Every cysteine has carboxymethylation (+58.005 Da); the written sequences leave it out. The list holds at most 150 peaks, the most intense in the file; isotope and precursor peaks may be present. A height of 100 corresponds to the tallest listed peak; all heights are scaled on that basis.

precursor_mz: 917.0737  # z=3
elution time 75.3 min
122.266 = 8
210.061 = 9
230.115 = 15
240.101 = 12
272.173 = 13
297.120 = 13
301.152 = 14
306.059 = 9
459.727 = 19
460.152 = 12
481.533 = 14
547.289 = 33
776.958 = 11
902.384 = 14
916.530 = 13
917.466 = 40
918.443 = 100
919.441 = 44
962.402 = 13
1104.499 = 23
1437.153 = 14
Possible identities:
1) TQAFQEQEQGQGQGQGEPCISSTPR 0.90
Mods: only the fixed ones; Theoretical neutral mass: 2748.2045 Da; Protein match: Protein phosphatase Slingshot homolog 3 (SSH3, Q8TE77); Residues: 616-640; Measured neutral mass: 2748.199 Da; Order taken from the database: T1-Q2, F4-E8, Q9-Q15, G16-E17, P18-I20, S21-T23, P24-R25
Annotation:
| m/z | ion |
|---|---|
| 230.115 | b_2 |
| 272.173 | y_2 |
| 301.152 | b_3 |
| 459.727 | y_8^2+ |
| 547.289 | y_5 |
| 962.402 | b_8 |
| 1104.499 | y_10 |

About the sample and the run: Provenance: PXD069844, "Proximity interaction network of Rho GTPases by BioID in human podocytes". Sample source (organism): Homo sapiens. Digested with trypsin. The mass spectrometer was Orbitrap Fusion.